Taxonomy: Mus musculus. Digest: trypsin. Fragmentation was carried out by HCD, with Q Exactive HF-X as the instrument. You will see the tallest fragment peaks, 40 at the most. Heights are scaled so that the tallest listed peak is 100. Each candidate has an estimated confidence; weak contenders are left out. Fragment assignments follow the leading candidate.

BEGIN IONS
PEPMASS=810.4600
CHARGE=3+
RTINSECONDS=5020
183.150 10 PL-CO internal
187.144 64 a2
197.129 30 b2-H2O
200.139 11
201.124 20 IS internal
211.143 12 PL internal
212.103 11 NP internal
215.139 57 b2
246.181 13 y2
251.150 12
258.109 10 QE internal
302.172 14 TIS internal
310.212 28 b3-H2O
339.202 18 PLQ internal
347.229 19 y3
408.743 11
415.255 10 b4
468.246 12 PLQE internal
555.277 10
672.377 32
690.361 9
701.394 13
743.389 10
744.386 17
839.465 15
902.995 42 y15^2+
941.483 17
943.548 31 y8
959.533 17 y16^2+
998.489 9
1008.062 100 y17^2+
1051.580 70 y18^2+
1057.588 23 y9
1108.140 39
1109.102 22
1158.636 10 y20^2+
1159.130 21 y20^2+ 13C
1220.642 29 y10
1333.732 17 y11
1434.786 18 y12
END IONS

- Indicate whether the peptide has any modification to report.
  No, there is none to report.

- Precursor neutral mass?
  2428.358 Da = 3 × (m/z − 1.00728).

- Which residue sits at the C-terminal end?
  Lysine (K)

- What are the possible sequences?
  1) ITISPLQELTLYNPERTITVK - very strong

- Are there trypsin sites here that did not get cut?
  Missed after R16; count 1.

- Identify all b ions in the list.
  b2 and b4.

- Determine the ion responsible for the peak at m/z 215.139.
  m/z: 215.139 | Ion: b2 | Description: the first 2 residues (IT), charge 1+